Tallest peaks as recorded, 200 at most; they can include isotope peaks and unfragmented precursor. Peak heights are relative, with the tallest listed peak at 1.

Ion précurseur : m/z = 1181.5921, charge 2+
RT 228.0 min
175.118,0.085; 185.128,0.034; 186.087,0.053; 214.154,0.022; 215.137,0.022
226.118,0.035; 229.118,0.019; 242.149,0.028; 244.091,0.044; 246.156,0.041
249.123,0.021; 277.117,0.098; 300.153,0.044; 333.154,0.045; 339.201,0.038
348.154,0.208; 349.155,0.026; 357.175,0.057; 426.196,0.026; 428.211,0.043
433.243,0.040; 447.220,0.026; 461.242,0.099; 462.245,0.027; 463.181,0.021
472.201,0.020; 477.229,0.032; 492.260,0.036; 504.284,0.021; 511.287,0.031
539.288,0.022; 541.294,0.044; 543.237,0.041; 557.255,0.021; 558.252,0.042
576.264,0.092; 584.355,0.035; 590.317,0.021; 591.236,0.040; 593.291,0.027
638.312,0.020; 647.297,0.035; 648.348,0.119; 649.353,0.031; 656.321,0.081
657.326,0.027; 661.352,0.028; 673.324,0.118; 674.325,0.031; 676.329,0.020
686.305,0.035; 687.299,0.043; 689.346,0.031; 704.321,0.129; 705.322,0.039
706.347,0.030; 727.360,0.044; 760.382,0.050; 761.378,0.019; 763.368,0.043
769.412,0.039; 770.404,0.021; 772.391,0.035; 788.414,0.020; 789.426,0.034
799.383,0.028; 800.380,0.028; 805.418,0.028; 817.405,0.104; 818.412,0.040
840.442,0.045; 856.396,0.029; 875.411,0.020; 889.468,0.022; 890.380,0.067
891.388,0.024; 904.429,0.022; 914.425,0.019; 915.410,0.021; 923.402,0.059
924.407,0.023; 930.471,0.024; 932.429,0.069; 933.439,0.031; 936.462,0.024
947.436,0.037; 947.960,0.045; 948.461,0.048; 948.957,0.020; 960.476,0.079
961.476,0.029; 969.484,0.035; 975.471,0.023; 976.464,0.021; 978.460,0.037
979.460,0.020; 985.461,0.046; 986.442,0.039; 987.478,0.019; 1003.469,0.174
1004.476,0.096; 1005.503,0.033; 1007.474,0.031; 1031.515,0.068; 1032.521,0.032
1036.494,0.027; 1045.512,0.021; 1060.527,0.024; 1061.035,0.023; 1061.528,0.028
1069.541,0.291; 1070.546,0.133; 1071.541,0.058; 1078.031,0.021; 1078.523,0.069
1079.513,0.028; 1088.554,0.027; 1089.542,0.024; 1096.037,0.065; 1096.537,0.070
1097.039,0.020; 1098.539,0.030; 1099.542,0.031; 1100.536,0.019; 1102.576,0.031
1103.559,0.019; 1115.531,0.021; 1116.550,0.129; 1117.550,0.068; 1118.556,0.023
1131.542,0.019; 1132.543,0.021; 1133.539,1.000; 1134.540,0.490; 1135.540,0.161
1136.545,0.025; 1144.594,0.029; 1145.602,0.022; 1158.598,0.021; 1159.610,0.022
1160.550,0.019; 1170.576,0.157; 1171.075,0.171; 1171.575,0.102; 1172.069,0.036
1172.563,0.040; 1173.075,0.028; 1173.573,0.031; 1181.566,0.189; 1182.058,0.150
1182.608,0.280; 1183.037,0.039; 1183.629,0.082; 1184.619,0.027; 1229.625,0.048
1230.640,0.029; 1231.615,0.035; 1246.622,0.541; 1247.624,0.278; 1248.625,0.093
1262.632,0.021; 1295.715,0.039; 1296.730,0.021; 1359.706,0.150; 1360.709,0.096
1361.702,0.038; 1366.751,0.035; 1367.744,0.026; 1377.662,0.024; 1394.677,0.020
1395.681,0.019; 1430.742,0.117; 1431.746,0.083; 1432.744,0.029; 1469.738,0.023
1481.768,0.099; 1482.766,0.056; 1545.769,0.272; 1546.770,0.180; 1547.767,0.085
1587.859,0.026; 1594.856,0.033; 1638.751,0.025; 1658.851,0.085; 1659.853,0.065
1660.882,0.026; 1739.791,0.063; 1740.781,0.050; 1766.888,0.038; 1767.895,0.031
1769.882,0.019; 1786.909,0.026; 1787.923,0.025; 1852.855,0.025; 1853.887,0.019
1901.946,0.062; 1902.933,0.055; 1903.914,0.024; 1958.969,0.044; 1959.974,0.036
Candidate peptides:
* FEAIDQIDAILPLC[+57.0215]DGVM[+15.9949]VAR (0.99)
Modified residues: carbamidomethylation on C14 and oxidation on M18 | Chemical formula: C103H168N26O33S2 | Theoretical neutral mass: 2361.1709 Da | Intensity explained: 62% | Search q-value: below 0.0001 | Precursor neutral mass: 2361.170 Da | Order not shown by the fragments: F1-E2, G16-V17, M18-V19
Assigned peaks: 175.118 y1 +R | 246.156 y2 +A | 492.260 y4 +M[+15.9949]V | 648.348 y6 +GV | 763.368 y7 +D | 923.402 y8 +C[+57.0215] | 1036.494 y9 +L | 1133.539 y10 +P | 1246.622 y11 +L | 1359.706 y12 +I | 1430.742 y13 +A | 1545.769 y14 +D | 1658.851 y15 +I | 1786.909 y16 +Q | 1901.946 y17 +D | 277.117 b2 +FE | 348.154 b3 +A | 461.242 b4 +I | 576.264 b5 +D | 704.321 b6 +Q | 817.405 b7 +I | 932.429 b8 +D | 1003.469 b9 +A | 1116.550 b10 +I | 1229.625 b11 +L | 1069.541 y10-CH4SO | 1115.531 y10-H2O | 1295.715 y12-CH4SO | 1366.751 y13-CH4SO | 1481.768 y14-CH4SO | 1594.856 y15-CH4SO | 1769.882 y16-NH3 | 558.252 b5-H2O | 686.305 b6-H2O | 687.299 b6-NH3 | 914.425 b8-H2O | 915.410 b8-NH3 | 985.461 b9-H2O | 986.442 b9-NH3 | 1098.539 b10-H2O | 1853.887 b17-NH3 | 249.123 a2 | 433.243 a4 | 676.329 a6 | 975.471 a9 | 1088.554 a10 | 185.128 AI internal | 214.154 QI-CO internal | 229.118 ID internal | 242.149 QI internal | 244.091 DQ internal | 300.153 AID internal | 357.175 IDQ internal | 428.211 AIDQ internal | 472.201 DQID internal | 349.155 b3 isotope | 462.245 b4 isotope | 649.353 y6 isotope | 705.322 b6 isotope | 818.412 b7 isotope | 924.407 y8 isotope | 933.439 b8 isotope | 1004.476 b9 isotope | 1070.546 y10-CH4SO isotope | 1071.541 y10-CH4SO 2nd isotope | 1099.542 b10-H2O isotope | 1100.536 b10-H2O 2nd isotope | 1117.550 b10 isotope | 1118.556 b10 2nd isotope | 1134.540 y10 isotope | 1135.540 y10 2nd isotope | 1136.545 y10 3rd isotope | 1247.624 y11 isotope | 1248.625 y11 2nd isotope | 1360.709 y12 isotope | 1361.702 y12 2nd isotope | 1367.744 y13-CH4SO isotope | 1431.746 y13 isotope | 1432.744 y13 2nd isotope | 1482.766 y14-CH4SO isotope | 1546.770 y14 isotope | 1547.767 y14 2nd isotope | 1659.853 y15 isotope | 1787.923 y16 isotope | 1902.933 y17 isotope

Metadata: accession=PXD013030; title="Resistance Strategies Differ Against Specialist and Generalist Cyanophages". Experimental condition: organism: Synechococcus; treatment: cyanophage infection. Protein cleavage by trypsin. Spectra were acquired by HCD fragmentation; the instrument was Q Exactive.